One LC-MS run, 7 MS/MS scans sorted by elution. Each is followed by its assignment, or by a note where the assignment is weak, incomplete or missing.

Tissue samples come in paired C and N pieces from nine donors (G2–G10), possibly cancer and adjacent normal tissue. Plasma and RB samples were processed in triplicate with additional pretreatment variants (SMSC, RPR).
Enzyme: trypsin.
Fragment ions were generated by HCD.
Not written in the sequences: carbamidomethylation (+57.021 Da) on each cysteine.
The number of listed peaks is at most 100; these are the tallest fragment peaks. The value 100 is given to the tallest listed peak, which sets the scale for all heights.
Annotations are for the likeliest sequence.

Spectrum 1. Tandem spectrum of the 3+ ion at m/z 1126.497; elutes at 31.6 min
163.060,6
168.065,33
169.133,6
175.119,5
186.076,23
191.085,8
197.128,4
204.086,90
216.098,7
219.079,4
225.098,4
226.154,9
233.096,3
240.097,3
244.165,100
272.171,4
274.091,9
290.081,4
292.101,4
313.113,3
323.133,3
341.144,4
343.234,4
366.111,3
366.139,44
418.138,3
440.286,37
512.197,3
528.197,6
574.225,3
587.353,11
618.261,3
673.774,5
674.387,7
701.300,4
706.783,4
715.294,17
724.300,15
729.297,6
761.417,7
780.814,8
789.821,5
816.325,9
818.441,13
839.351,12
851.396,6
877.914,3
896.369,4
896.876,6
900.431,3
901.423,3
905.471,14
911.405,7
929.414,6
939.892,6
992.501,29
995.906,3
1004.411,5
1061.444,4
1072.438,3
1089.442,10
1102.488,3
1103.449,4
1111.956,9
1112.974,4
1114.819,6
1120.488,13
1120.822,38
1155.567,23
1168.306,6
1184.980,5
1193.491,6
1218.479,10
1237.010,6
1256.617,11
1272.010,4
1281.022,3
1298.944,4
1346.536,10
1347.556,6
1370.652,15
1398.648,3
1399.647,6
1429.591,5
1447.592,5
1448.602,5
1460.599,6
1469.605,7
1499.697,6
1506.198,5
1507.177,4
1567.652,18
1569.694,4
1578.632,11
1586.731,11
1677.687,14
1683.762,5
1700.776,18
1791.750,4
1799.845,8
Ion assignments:
mz,ion
169.133,int PV-CO
191.085,a2+
197.128,int PV
216.098,int NT
219.079,b2+
225.098,int SH
226.154,y2-H2O+
233.096,int TM
244.165,y2+
290.081,int CE
343.234,y3+
418.138,int CEQ
440.286,y4+
574.225,b6-H2O+
587.353,y5+
673.774,b12++
674.387,y6+
701.300,a7+
715.294,b13-H2O++
724.300,b13++
729.297,b7+
761.417,y7+
780.814,b14-H2O++
789.821,b14++
816.325,b8+
818.441,y8+
839.351,b15++
896.369,b16++
896.876,b16++ isotope
900.431,y17++
901.423,a9+
905.471,y9+
911.405,b9-H2O+
929.414,b9+
939.892,b17++
992.501,y10+
995.906,b18-NH3++
1004.411,b18++
1061.444,b19++
1089.442,b10+
1103.449,b20-NH3++
1111.956,b20++
1120.488,precursor-H2O+++
1120.822,precursor-NH3+++
1155.567,y11+
1184.980,b21-NH3++
1193.491,b21++
1218.479,b11+
1237.010,b22++
1256.617,y12+
1272.010,b23-NH3++
1346.536,b12+
1370.652,y13+
1429.591,b13-H2O+
1447.592,b13+
1448.602,b13+ isotope
1460.599,b27-H2O++
1469.605,b27++
1499.697,y14+
1567.652,b29++
1569.694,y15-NH3+
1578.632,b14+
1586.731,y15+
1677.687,b15+
1683.762,y16-NH3+
1700.776,y16+
1791.750,b16+
1799.845,y17+
Top candidate: SMNTASHSLCEQTMVNSENTYSSGSSFPVPK
Confidence in the match: 0.99
Theoretical neutral mass: 3376.4646 Da
Bonds covered: 24 of 30
Neutral mass: 3376.469 Da

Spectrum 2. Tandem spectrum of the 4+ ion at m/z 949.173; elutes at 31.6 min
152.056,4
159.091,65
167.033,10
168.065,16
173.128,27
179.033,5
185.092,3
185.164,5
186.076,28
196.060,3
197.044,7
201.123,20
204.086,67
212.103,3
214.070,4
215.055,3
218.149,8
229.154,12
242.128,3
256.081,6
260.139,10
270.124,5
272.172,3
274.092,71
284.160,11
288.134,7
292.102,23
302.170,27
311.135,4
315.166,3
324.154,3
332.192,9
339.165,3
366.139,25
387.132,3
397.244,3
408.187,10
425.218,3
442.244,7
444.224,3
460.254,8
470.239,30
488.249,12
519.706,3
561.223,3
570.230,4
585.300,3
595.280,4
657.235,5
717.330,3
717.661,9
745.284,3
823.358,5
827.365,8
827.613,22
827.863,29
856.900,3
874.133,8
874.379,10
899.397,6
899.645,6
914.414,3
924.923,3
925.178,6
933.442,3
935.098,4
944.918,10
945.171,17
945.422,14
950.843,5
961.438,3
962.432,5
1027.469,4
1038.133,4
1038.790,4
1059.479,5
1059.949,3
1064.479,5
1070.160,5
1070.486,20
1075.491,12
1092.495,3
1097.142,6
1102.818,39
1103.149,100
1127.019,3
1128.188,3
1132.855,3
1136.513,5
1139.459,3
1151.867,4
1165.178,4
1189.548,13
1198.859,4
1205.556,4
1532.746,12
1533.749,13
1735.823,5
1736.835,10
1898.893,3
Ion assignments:
mz,ion
159.091,W immonium
173.128,a2+
201.123,b2+
218.149,y2+
284.160,b3-H2O+
302.170,b3+
315.166,y3-NH3+
324.154,int PPE
332.192,y3+
339.165,int PPSG
387.132,int PCE
460.254,a4+
470.239,b4-H2O+
488.249,b4+
585.300,b5+
595.280,y10++
717.330,y19+++
745.284,int PCETEQ
856.900,y15++
944.918,precursor-NH3++++
945.171,precursor-NH3++++ isotope
945.422,precursor-NH3++++ 2nd isotope
1075.491,y19++
1092.495,y9+
1102.818,y31+++
1103.149,y31+++ isotope
1189.548,y10+
Top candidate: SLTWPPSGS(ph)PSHAGTTPPENGLSEHPCETEQINAK
Confidence in the match: 0.45
Runners-up: SLTWPPSGSPSHAGTT(ph)PPENGLSEHPCETEQINAK (confidence 0.20); SLTWPPS(ph)GSPSHAGTTPPENGLSEHPCETEQINAK (confidence 0.10); SLTWPPSGSPS(ph)HAGTTPPENGLSEHPCETEQINAK (confidence 0.05); another sequence or form (confidence 0.20)
Too few site-determining ions to place the modification firmly.
Neutral mass: 3792.663 Da

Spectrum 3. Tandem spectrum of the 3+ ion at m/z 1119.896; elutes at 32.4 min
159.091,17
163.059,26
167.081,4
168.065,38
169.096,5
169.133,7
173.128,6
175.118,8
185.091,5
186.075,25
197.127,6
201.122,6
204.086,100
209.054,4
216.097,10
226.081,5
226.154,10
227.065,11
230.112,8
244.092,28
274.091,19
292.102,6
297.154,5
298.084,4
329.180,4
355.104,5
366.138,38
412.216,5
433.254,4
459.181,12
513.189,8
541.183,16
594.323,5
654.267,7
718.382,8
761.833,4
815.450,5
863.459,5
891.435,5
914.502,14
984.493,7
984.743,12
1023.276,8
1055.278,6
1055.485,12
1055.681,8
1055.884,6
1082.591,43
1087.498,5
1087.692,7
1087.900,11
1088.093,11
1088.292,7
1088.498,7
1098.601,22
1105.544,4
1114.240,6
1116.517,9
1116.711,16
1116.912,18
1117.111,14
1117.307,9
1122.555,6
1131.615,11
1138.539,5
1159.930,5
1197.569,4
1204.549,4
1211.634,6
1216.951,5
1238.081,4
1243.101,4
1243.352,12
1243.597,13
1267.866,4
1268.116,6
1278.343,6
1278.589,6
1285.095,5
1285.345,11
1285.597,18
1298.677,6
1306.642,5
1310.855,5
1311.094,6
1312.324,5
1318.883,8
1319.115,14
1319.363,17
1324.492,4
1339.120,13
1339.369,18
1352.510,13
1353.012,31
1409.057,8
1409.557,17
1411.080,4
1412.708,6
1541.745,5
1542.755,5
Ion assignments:
mz,ion
175.118,y1+
718.382,y6+
914.502,y8+
1082.591,y10+
1122.555,b11+
1138.539,b22++
1211.634,y11+
1298.677,y12+
1306.642,b13+
1412.708,y13+
1541.745,y14+
1542.755,y14+ isotope
Top candidate: QMPKPAEAPTAPSPAQTLENSEPAPVSQLQSR
Confidence in the match: 0.90
Theoretical neutral mass: 3356.6671 Da
Bonds covered: 10 of 31
Neutral mass: 3356.666 Da

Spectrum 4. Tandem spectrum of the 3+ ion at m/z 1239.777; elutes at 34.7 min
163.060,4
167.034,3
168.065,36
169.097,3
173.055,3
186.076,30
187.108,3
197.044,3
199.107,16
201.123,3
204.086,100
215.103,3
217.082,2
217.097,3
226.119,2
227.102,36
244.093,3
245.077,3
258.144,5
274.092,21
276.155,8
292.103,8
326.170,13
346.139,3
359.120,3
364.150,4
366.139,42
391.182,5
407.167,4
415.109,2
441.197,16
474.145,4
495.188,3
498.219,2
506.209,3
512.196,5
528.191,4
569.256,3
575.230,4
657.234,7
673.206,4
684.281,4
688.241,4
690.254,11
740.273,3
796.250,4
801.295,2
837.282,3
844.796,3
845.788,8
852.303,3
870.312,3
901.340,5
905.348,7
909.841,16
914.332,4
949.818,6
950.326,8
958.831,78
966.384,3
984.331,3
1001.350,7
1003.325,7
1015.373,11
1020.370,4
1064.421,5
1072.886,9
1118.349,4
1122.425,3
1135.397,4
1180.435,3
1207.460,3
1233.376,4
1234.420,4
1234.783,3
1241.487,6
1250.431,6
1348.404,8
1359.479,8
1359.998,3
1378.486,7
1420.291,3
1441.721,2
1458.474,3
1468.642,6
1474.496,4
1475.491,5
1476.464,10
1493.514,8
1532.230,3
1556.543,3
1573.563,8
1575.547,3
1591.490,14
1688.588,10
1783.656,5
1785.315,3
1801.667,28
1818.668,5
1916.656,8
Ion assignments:
mz,ion
173.055,int GD
187.108,int DV-CO
199.107,int PE-CO
215.103,int DV
217.082,int SE
217.097,b2-H2O+
227.102,int PE
244.093,int QD
245.077,int DE
258.144,y2-H2O+
276.155,y2+
326.170,int DLP
346.139,b3-H2O+
359.120,int GGDE
364.150,b3+
391.182,y3+
441.197,int PEVD
495.188,b4+
498.219,int PEVDG
506.209,y4+
569.256,int PEVDGA
575.230,y5-H3PO4+
673.206,y5+
690.254,y6-H3PO4+
796.250,y14++
845.788,y15++
852.303,b7-H2O+
870.312,b7+
905.348,y8-H3PO4+
909.841,y17-H3PO4++
949.818,y17-H2O++
950.326,y17-NH3++
958.831,y17++
966.384,y18-H3PO4++
984.331,b8-NH3+
1001.350,b8+
1003.325,y8+
1015.373,y18++
1020.370,y9-H3PO4+
1072.886,y19++
1118.349,y9+
1122.425,y20++
1135.397,y10-H3PO4+
1233.376,y10+
1250.431,y11-H3PO4+
1348.404,y11+
1378.486,y13-H3PO4+
1474.496,b13+
1475.491,b13+ isotope
1476.464,y13+
1493.514,y14-H3PO4+
1556.543,b14-NH3+
1573.563,b14+
1591.490,y14+
1688.588,b15+
1783.656,b16-H2O+
1801.667,b16+
1818.668,y17-H3PO4+
1916.656,y17+
Top candidate: FSEMM(ox)NNMGGDEDVDLPEVDGADDDSQDS(ph)DDEK
Confidence in the match: 0.60
Runners-up: FSEMMNNM(ox)GGDEDVDLPEVDGADDDSQDS(ph)DDEK (confidence 0.30); FSEM(ox)MNNMGGDEDVDLPEVDGADDDSQDS(ph)DDEK (confidence 0.05)
Too few site-determining ions to place the modification firmly.
Neutral mass: 3716.309 Da

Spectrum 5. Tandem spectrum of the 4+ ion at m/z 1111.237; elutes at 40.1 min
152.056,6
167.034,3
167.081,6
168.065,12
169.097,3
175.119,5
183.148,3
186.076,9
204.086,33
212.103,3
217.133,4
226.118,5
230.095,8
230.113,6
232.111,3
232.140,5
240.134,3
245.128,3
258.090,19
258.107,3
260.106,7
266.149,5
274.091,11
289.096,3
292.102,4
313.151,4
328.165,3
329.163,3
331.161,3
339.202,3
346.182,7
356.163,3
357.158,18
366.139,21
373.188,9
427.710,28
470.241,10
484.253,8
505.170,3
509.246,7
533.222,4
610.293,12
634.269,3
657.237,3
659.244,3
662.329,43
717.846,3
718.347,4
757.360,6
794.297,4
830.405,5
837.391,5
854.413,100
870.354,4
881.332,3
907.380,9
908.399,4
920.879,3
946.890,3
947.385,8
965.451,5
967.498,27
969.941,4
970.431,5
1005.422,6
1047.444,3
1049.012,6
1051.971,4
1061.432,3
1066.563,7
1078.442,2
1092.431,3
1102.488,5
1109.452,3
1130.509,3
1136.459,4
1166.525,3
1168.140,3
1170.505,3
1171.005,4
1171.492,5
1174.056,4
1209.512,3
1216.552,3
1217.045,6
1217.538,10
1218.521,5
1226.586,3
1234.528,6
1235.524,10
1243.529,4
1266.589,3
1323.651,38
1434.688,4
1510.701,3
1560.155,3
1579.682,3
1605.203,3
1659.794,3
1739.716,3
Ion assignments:
mz,ion
175.119,y1+
212.103,int TQ-H2O
217.133,int PF-CO
230.095,int PC-CO
230.113,int TQ
232.111,a2+
232.140,y2+
245.128,int PF
258.090,int PC
258.107,int QE
260.106,b2+
289.096,int CQ
313.151,int TQT-H2O
331.161,int TQT
346.182,y3+
356.163,b3-NH3+
357.158,int PCV
373.188,b3+
427.710,y7++
470.241,int PCVL
484.253,y8++
505.170,int SCQE
509.246,y4+
533.222,b4+
610.293,y5+
634.269,b5+
662.329,y11++
717.846,y12-H2O++
718.347,y12-H2O++ isotope
757.360,y6+
794.297,b6+
837.391,y7-NH3+
854.413,y7+
907.380,b7+
947.385,b8-NH3+
967.498,y8+
970.431,y18++
1051.971,y19++
1066.563,y9+
1078.442,b9+
1102.488,y20++
1166.525,y21++
1217.045,y22++
1217.538,y22++ isotope
1226.586,y10+
1234.528,b11+
1323.651,y11+
1434.688,y12-H2O+
Top candidate: QMLCTCLGNGVSCQETAVTQTYGGNSN(deam)GEPCVLPFTYNGR
Confidence in the match: 0.65
Runners-up: QMLCTCLGNGVSCQETAVTQTYGGN(deam)SNGEPCVLPFTYNGR (confidence 0.15); another sequence or form (confidence 0.20)
Too few site-determining ions to place the modification firmly.
Neutral mass: 4440.919 Da

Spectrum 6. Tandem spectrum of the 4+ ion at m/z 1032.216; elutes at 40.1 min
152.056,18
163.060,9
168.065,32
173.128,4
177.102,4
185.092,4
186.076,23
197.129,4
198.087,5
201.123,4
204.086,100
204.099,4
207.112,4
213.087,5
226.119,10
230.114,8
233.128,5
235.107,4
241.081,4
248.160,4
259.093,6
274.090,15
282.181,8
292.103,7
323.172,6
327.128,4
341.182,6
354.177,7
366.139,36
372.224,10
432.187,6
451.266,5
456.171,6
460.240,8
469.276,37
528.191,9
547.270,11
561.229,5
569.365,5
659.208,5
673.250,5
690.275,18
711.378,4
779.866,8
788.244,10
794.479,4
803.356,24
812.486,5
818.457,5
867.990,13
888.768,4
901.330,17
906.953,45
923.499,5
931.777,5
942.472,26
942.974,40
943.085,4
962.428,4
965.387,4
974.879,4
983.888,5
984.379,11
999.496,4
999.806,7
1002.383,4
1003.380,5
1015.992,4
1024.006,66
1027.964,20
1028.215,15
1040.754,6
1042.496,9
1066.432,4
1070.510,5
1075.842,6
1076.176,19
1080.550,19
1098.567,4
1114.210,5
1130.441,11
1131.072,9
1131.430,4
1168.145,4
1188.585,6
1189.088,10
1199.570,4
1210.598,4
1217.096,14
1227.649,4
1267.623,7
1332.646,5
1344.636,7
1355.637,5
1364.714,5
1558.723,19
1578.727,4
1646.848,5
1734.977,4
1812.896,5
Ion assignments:
mz,ion
207.112,a2+
235.107,b2+
323.172,int QPP
372.224,y3+
432.187,b4-H3PO4+
451.266,y4-H2O+
469.276,y4+
561.229,b5-H3PO4+
659.208,b5+
690.275,b6-H3PO4+
711.378,y6+
788.244,b6+
803.356,b7-H3PO4+
901.330,b7+
906.953,y15++
942.472,y16++
942.974,y16++ isotope
984.379,b8-H2O+
1002.383,b8+
1003.380,b8+ isotope
1024.006,y17++
1027.964,precursor-NH3++++
1028.215,precursor-NH3++++ isotope
1075.842,y28+++
1076.176,y28+++ isotope
1080.550,y18++
1130.441,b9+
1131.072,y19++
1188.585,y20++
1189.088,y20++ isotope
1199.570,y31+++
1217.096,y21++
1227.649,y10+
1267.623,y22++
1364.714,y11+
1812.896,y15+
Top candidate: AYS(ph)QEEITQGFEETGDTLYAPYSTHFQLQNQPPQK
Confidence in the match: 0.95
Theoretical neutral mass: 4124.8317 Da
Bonds covered: 20 of 34
Neutral mass: 4124.835 Da

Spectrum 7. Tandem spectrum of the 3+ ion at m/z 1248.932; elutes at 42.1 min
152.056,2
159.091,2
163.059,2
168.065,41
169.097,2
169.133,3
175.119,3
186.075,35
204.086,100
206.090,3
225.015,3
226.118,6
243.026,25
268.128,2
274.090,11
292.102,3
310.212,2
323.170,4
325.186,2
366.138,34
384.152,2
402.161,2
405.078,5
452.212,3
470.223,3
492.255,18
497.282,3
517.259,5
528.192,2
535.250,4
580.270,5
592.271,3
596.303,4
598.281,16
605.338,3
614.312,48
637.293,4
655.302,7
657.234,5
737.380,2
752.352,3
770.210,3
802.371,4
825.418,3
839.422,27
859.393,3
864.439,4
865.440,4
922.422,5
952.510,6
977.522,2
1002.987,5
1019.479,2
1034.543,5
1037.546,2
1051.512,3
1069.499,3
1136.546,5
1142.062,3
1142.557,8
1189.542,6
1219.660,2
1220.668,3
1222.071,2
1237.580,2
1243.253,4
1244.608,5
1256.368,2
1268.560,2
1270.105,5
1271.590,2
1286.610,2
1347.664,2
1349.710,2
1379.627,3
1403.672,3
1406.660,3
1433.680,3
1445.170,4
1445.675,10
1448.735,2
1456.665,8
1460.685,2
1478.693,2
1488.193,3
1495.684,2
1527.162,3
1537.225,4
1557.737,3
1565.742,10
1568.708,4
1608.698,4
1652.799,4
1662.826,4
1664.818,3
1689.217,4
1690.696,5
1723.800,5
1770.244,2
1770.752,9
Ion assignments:
mz,ion
175.119,y1+
204.086,b4-H2O++
497.282,y4+
517.259,y10-H2O++
825.418,y8+
1051.512,y10+
1268.560,y12+
1495.684,y14+
1537.225,b29++
Top candidate: EHASSCPPSITNSMVDIPIVLINGCPEPGSSPPQR selected as M+1
Confidence in the match: 0.25
Runners-up: M(ox)SGESDQPQPGPSHAGLYLEHRERDQAGVPGGVIR selected as M+1 (confidence 0.05); another sequence or form (confidence 0.70)
The fragments do not clearly separate these candidates.
Neutral mass: 3743.774 Da (M+1 peak)